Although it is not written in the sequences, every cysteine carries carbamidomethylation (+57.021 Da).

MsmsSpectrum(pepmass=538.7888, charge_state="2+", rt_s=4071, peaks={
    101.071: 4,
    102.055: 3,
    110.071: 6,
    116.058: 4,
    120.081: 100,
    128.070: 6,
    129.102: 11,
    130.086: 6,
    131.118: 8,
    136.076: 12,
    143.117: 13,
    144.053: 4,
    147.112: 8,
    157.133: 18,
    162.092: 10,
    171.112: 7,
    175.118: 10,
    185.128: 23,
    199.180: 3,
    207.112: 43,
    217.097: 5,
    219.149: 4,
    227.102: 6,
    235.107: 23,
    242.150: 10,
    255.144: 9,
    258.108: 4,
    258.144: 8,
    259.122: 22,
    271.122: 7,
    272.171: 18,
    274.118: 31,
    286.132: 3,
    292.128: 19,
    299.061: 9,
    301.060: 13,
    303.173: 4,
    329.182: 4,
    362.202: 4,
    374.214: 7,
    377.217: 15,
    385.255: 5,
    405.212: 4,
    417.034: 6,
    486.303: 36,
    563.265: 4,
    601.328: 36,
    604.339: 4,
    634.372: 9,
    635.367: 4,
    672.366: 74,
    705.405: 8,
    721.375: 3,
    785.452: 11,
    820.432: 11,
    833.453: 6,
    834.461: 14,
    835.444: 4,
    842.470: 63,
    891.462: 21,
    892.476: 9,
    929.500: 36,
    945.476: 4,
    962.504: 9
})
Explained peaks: {"y1": 175.118, "y2": 272.171, "y3": 385.255, "y4": 486.303, "y5": 601.328, "y6": 672.366, "y7": 785.452, "y8": 842.470, "y9": 929.500, "b2": 235.107, "b3": 292.128, "b4": 405.212, "y2-17": 255.144, "b2-18": 217.097, "b3-18": 274.118, "a2": 207.112, "a4": 377.217, "int. GL-28": 143.117, "int. LA-28": 157.133, "int. GL": 171.112, "int. LA": 185.128, "int. GLA": 242.150, "int. SGL": 258.144, "int. SGLA": 329.182, "Imm-F": 120.081}
Best hit: FSGLADTIPR
Estimated probability: 99%
Alternatives: none found
Elemental formula: C48H77N13O15
Monoisotopic mass: 1075.5662 Da
Backbone bonds with an ion: 9 of 9
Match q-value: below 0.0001
From protein: Uncharacterized protein (AXG93_3884s1330, A0A176W9H4)
Organism: Marchantia polymorpha

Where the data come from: The sample derives from Marchantia polymorpha. Conditions of this sample: run type: fraction series; material: thallus with rhizoids; pooled conditions: Tak-1, Tak-2, Mpfer-1, Mpmri-1; extract: strong cation exchange fractionation; fraction: SCX fraction 8. Proteins were cut into peptides with trypsin. Note that the data were acquired on Q Exactive Plus with HCD fragmentation.